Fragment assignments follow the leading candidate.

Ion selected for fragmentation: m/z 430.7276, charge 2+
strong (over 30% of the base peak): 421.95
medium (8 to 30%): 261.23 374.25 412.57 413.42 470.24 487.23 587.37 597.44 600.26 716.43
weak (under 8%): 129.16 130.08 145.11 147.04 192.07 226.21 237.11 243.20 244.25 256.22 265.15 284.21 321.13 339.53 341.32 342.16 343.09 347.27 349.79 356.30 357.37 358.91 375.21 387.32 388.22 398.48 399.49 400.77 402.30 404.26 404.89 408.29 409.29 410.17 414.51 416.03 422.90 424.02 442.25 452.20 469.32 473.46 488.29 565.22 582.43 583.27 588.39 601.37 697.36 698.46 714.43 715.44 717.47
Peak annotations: y1 +K = 147.04, y2 +N = 261.23, y3 +L = 374.25, y5 +NV = 587.37, y6 +E = 716.43, b2 +GS = 145.11, b4 +EN = 388.22, b5 +V = 487.23, b6 +L = 600.26, b7 +N = 714.43, y1-H2O = 129.16, y3-H2O = 356.30, b5-NH3 = 470.24, b6-NH3 = 583.27, b7-NH3 = 697.36, parent-H2O++ = 421.95, y3 isotope = 375.21, b5 isotope = 488.29, y5 isotope = 588.39, b6 isotope = 601.37, b7 isotope = 715.44, y6 isotope = 717.47
Interpretation: GSENVLNK (confidence 99%)
Modifications: none
Monoisotopic mass: 859.4399 Da
Precursor error: +0.8 ppm
Share of listed intensity explained: 60%
Bonds covered: 6 of 7
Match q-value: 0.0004
Observed mass: 859.441 Da
Stretches of unproven order: G1-S2

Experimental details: Derived from Bacteroides thetaiotaomicron. The sample: strain: 3731. Digest: trypsin. Instrument: LTQ Orbitrap Classic, CID. Fragment masses are of low resolution, good to about 0.5 m/z.